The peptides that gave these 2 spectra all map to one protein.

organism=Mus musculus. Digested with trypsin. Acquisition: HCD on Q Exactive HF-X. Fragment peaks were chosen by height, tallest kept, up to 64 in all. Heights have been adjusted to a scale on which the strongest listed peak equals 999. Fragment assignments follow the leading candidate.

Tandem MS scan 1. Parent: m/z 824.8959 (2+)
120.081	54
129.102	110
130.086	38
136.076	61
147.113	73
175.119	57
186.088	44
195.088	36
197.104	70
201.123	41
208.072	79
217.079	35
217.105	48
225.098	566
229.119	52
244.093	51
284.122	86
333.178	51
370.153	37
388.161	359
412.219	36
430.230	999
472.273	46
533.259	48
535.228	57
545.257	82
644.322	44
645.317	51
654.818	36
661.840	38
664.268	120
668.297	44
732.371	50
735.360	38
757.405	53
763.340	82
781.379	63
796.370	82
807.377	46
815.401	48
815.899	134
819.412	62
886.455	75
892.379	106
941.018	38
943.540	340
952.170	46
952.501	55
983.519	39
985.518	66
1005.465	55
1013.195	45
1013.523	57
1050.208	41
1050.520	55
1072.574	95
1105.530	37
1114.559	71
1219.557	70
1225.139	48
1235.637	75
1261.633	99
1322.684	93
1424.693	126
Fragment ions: {"147.11": "y_1 +K", "333.18": "y_3 +GE", "430.23": "y_4 +P", "545.26": "y_5 +D", "644.32": "y_6 +V", "757.41": "y_7 +I", "886.46": "y_8 +E", "985.52": "y_9 +V", "1114.56": "y_10 +E", "1261.63": "y_11 +F", "1424.69": "y_12 +Y", "781.38": "y_13 2+ +H", "225.10": "b_2 +SH", "388.16": "b_3 +Y", "535.23": "b_4 +F", "664.27": "b_5 +E", "763.34": "b_6 +V", "892.38": "b_7 +E", "1005.47": "b_8 +I", "1219.56": "b_10 +VD", "129.10": "y_1-H2O", "130.09": "y_1-NH3", "412.22": "y_4-H2O", "370.15": "b_3-H2O", "197.10": "a_2", "815.90": "precursor-H2O 2+", "284.12": "internal-PGE", "120.08": "F immonium", "136.08": "Y immonium"}
Proposed sequence: SHYFEVEIVDPGEK (high, 99%)
Probable co-eluting peptide: LDVSYEPMIVKEAR/2 at m/z 825.43, with y_1 175.12, b_2 229.12, y_8 943.54, y_9 1072.57, y_10 1235.64, y_11 1322.68

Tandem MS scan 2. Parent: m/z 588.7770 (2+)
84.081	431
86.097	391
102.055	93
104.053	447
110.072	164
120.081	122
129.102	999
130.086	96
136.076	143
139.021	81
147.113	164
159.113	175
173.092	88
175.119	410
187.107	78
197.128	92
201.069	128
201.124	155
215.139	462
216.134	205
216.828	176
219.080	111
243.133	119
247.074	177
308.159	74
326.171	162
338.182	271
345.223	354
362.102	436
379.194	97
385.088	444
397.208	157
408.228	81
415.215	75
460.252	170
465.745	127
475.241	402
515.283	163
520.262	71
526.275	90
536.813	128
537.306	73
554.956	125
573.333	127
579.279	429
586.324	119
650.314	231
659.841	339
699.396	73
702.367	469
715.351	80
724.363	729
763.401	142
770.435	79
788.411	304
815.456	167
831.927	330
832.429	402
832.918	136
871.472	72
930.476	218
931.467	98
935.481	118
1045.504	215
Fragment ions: {"175.12": "y_1 +R", "338.18": "y_2 +Y", "475.24": "y_3 +H", "702.37": "y_5 +NL", "815.46": "y_6 +L", "408.23": "y_6 2+", "930.48": "y_7 +D", "465.75": "y_7 2+", "1045.50": "y_8 +D", "247.07": "b_2 +MD", "362.10": "b_3 +D", "219.08": "a_2", "86.10": "L/I immonium", "104.05": "M immonium", "110.07": "H immonium", "136.08": "Y immonium"}
Proposed sequence: MDDLNLHYR (high, 99%)
Probable co-eluting peptide: EITALAPSTM[+15.9949]K/2 at m/z 589.31, with y_1 147.11, b_2 243.13, y_5 579.28, y_6 650.31, y_7 763.40, y_9 935.48

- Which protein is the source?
  SPRY domain containing 3 (Spryd3, E9Q9B3).

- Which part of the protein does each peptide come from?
  MDDLNLHYR (15-23), SHYFEVEIVDPGEK (258-271).

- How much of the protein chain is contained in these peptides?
  Together they cover 23 out of 442 residues (5%).